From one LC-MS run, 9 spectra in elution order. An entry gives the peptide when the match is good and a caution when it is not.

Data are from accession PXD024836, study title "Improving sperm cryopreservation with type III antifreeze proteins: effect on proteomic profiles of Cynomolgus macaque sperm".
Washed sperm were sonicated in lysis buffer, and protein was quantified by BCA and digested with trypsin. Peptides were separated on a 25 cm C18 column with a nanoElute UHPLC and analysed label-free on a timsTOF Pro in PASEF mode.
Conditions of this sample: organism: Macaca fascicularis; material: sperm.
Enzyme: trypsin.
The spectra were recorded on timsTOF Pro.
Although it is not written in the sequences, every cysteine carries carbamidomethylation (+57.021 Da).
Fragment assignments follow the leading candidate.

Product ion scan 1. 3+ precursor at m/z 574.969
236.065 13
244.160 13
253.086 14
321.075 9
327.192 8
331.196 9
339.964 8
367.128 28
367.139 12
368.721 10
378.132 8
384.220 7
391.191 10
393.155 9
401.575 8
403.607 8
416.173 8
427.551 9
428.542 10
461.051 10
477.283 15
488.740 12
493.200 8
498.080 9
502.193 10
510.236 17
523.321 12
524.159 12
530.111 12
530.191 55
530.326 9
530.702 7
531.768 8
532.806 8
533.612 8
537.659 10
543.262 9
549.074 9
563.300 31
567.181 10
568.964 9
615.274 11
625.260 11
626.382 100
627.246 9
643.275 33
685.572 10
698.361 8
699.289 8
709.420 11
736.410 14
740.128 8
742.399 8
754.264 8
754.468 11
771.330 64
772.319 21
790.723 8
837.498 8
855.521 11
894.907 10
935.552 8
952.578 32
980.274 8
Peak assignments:
y2	244.16
y3	331.20
y6	626.38
y7	754.47
y8	855.52
y9	952.58
b2	253.09
b3	367.14
b4	530.19
b5	643.28
b6	771.33
y8-H2O	837.50
y9-NH3	935.55
b2-NH3	236.07
b5-H2O	625.26
prec-H2O+++	568.96
int. NYL	391.19
int. PTKPV	523.32
Putative peptide: N(deam)HNYLQPTKPVVSPK
Confidence in the match: high
Competing matches: none close
Elemental formula: C78H123N21O23 | Calculated mass: 1721.9101 Da | Measured neutral mass: 1721.885 Da

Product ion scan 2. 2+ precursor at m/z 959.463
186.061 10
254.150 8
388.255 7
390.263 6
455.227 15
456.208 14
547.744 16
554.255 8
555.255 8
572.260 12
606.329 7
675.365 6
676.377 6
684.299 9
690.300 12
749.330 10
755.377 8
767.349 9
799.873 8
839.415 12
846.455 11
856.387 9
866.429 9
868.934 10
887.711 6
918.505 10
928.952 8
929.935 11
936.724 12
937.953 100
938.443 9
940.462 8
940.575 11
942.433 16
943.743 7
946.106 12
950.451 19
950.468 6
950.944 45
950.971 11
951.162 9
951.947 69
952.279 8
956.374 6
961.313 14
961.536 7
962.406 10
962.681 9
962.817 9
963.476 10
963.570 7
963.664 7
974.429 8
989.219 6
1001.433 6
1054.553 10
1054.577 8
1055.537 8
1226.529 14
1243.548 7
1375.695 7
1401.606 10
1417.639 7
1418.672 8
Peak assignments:
y3	388.26
y6	675.37
y7	846.46
y9	1054.55
y16++	866.43
b7	572.26
b10	1001.43
b12	1243.55
b14	1401.61
b7-H2O	554.26
b12-NH3	1226.53
prec-H2O++	950.47
prec-NH3++	950.94
prec-H2O++ iso1	950.97
Putative peptide: EGGGSLAEYHAK(carb)ASEQLK
Confidence in the match: low
Competing matches: none close
Measured neutral mass: 1916.911 Da

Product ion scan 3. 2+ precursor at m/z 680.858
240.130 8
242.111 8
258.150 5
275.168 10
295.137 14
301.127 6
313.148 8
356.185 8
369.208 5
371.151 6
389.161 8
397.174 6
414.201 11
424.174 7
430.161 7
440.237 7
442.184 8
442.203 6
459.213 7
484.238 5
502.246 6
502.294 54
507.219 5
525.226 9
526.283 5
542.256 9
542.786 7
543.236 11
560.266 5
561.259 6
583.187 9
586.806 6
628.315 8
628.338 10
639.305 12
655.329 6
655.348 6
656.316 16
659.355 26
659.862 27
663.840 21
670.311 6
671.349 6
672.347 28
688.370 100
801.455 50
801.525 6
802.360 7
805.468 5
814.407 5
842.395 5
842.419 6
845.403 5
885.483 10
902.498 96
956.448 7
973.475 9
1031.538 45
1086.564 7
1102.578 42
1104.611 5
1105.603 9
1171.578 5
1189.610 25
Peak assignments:
y2	275.17
y4	502.29
y5	688.37
y6	801.46
y7	902.50
y8	1031.54
y9	1102.58
y10	1189.61
b4	459.21
b5	560.27
b8	973.48
y5-NH3	671.35
y7-NH3	885.48
y9-H2O++	542.79
b2-NH3	242.11
b3-NH3	313.15
b4-NH3	442.18
b5-H2O	542.26
b5-NH3	543.24
b6-H2O	655.33
b6-NH3	656.32
b7-NH3	842.40
b8-NH3	956.45
prec-NH3++	672.35
int. WN	301.13
int. SAET	389.16
Putative peptide: K(carb)SAETLWNIQK
Confidence in the match: low
Competing matches: (carb)-KSAETLWNIQK, low
Localization is not certain.
Measured neutral mass: 1359.701 Da

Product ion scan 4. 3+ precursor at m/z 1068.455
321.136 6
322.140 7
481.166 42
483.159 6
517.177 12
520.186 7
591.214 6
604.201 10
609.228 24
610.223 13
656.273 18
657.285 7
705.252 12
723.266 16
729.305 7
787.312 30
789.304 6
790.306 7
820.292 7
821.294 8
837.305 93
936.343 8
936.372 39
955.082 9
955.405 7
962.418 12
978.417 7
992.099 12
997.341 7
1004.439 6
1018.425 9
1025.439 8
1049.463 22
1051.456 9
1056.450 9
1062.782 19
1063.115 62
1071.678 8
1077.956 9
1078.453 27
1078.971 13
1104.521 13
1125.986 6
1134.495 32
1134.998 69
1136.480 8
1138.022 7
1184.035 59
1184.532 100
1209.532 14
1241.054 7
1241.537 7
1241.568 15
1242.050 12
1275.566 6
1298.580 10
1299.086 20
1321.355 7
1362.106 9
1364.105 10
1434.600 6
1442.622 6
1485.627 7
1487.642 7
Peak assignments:
y3	321.14
y4	481.17
y5	609.23
y6	723.27
y7	837.31
y8	936.37
y9	1049.46
b6	656.27
b7	787.31
b19++	1077.96
b20++	1134.50
b21++	1184.04
b22++	1241.05
b24++	1362.11
b26++	1485.63
y5-H2O	591.21
y6-H2O	705.25
b20-NH3++	1125.99
prec-NH3+++	1062.78
int. NNQC	517.18
prec-NH3+++ iso1	1063.12
b20++ iso1	1135.00
b21++ iso1	1184.53
Putative peptide: CIHSSAMPQNYQDSLGHEVIVNNQCSTN
Confidence in the match: high
Competing matches: none close
Elemental formula: C130H203N41O48S3 | Calculated mass: 3202.3866 Da | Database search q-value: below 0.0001 | Measured neutral mass: 3202.343 Da | Termini: one end was not made by the enzyme

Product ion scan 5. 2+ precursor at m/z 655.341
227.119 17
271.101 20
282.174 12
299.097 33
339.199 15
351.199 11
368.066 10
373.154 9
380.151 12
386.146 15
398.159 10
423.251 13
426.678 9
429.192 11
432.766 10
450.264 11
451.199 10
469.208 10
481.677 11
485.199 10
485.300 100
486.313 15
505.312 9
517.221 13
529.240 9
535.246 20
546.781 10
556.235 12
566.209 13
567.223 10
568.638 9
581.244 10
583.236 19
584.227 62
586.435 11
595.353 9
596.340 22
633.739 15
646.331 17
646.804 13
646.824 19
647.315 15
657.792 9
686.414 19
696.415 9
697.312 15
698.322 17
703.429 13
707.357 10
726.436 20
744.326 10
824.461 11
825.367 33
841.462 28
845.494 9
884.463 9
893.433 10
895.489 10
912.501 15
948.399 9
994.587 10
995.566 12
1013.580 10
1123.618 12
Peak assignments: no assignments
Putative peptide: unassigned
Measured neutral mass: 1308.667 Da

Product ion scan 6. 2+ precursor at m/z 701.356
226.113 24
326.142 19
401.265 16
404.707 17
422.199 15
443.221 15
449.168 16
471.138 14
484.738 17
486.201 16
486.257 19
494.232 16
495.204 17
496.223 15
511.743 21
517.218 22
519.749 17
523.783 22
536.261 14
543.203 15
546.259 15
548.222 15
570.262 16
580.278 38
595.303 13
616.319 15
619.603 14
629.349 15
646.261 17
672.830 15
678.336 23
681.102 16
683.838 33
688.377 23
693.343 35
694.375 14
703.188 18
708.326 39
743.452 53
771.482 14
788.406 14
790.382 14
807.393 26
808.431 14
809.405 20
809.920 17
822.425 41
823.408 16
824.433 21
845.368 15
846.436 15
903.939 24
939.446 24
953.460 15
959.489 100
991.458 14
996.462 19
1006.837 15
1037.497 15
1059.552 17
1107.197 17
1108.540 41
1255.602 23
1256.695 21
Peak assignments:
y5	595.30
y6	694.38
y7	822.43
y8	959.49
b6	443.22
b7	580.28
b8	708.33
b9	807.39
b11	1037.50
b12	1108.54
b13	1255.60
b5-H2O	326.14
b9-NH3	790.38
b12-NH3++	546.26
Putative peptide: GGGATVHQVTEAFK
Confidence in the match: very high
Competing matches: none close
Elemental formula: C61H96N18O20 | Calculated mass: 1400.7048 Da | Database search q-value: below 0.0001 | Measured neutral mass: 1400.697 Da | Termini: one end was not made by the enzyme

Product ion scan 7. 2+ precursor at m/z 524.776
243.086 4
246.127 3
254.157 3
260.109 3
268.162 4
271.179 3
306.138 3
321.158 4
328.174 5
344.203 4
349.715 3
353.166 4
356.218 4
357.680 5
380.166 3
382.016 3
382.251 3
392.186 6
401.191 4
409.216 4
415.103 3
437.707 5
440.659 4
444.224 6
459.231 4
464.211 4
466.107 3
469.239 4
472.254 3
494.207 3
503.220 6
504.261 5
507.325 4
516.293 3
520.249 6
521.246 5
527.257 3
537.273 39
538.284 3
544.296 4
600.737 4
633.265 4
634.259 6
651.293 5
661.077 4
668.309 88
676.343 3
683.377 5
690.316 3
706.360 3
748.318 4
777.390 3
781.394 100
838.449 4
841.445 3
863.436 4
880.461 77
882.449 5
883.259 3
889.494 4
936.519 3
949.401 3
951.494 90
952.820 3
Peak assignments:
y3	409.22
y4	537.27
y5	668.31
y6	781.39
y7	880.46
y8	951.49
b3	268.16
y3-NH3	392.19
y4-NH3	520.25
y7-NH3	863.44
int. LMQA	444.22
int. VLMQ	472.25
Putative peptide: PAVLMQAYR
Confidence in the match: very high
Competing matches: none close
Elemental formula: C47H77N13O12S | Calculated mass: 1047.5535 Da | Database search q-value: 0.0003 | Measured neutral mass: 1047.537 Da | Termini: one end was not made by the enzyme

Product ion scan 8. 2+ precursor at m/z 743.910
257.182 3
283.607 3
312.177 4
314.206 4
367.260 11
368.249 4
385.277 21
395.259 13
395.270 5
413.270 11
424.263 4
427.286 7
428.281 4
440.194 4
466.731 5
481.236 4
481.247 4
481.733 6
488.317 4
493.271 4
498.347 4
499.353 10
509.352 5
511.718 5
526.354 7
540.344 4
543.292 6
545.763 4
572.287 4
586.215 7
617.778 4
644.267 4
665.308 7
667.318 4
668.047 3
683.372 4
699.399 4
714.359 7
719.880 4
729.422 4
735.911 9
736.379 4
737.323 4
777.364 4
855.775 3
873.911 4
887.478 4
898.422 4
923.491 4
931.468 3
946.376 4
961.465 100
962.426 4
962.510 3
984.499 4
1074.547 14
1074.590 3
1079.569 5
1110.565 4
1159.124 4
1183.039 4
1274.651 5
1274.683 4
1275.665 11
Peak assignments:
y8	961.47
y8++	481.24
y9	1074.55
y11	1274.65
b4	413.27
b5	526.35
b4-H2O	395.26
a4	385.28
int. SLL	314.21
Putative peptide: IVSLLPSLCLSER
Confidence in the match: moderate
Competing matches: none close
Measured neutral mass: 1485.805 Da

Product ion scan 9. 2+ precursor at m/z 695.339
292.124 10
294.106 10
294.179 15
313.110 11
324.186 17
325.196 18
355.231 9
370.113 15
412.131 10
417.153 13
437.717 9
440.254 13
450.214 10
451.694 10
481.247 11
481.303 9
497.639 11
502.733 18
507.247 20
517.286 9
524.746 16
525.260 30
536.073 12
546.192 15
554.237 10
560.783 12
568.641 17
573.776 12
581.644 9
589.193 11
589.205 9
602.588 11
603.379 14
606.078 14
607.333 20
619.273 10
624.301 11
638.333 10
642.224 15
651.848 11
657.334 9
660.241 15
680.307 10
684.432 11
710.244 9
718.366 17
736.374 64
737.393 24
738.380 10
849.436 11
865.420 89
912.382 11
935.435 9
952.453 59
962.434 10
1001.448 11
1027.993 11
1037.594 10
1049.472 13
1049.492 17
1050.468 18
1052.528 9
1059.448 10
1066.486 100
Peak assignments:
y2	294.18
y5	607.33
y6	736.37
y7	865.42
y8	952.45
y9	1066.49
b3	324.19
b5	525.26
b8	912.38
y6-H2O	718.37
y8-NH3	935.44
y9-NH3	1049.47
y9-H2O++	524.75
b5-H2O	507.25
Putative peptide: IN(-nh3)LNSEEEALFK
Confidence in the match: moderate
Competing matches: none close
Measured neutral mass: 1388.663 Da